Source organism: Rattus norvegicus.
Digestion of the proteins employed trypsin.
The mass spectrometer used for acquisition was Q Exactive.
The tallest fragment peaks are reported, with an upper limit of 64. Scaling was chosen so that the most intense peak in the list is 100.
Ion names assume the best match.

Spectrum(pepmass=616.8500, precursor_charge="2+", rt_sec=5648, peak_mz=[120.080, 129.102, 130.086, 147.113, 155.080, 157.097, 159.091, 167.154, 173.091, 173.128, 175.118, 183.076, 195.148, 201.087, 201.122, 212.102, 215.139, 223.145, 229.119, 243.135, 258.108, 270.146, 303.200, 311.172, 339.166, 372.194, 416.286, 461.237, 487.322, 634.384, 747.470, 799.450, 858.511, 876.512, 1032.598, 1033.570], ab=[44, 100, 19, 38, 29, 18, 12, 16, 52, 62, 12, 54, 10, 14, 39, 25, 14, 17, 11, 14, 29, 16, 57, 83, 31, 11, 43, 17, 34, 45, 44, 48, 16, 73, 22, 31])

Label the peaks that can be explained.
- imm(F), 120.08
- y1-H2O, 129.10
- y1-NH3, 130.09
- y1, 147.11
- internal GV, 157.10
- a2, 173.09
- b2-H2O, 183.08
- b2, 201.09
- internal VE-CO, 201.12
- internal VE, 229.12
- b3, 258.11
- y3, 303.20
- b4-H2O, 339.17
- y4, 416.29
- internal ELFA, 461.24
- y5, 487.32
- y6, 634.38
- y7, 747.47
- y8-H2O, 858.51
- y8, 876.51
- y10, 1032.60

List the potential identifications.
* EAGVELFAIGVK - 90%